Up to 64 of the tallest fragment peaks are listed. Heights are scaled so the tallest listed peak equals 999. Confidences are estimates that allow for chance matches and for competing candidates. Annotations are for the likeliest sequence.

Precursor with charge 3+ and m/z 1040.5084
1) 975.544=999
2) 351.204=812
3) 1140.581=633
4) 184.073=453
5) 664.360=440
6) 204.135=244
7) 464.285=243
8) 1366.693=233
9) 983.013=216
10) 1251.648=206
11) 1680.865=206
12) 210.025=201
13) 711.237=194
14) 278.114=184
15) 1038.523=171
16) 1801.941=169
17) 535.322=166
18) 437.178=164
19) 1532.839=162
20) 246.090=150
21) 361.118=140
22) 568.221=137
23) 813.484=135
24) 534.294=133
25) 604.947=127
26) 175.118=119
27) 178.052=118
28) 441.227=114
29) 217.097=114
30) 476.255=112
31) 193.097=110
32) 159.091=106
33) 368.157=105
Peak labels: 204.135 y2 +GK, 351.204 y3 +F, 464.285 y4 +L, 535.322 y5 +A, 664.360 y6 +E, 975.544 y9 +PTI, 1251.648 y11 +FE, 1366.693 y12 +D, 1680.865 y15 +EGK, 368.157 b3 +FGY, 1038.523 y19-NH3++, 711.237 b6-NH3, 246.090 internal NM, 278.114 internal YN, 361.118 internal NMD, 159.091 immonium W
Match: FGYNMDIWEIGIEGKDFEPTIEALFGK (fairly high)
Elemental formula: C146H211N31O43S; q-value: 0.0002; Organism: Salmo salar; Measured neutral mass: 3118.503 Da

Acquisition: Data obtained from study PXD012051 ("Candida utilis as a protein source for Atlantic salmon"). This one is from Salmo salar. Cleaved with trypsin. Acquired on Q Exactive.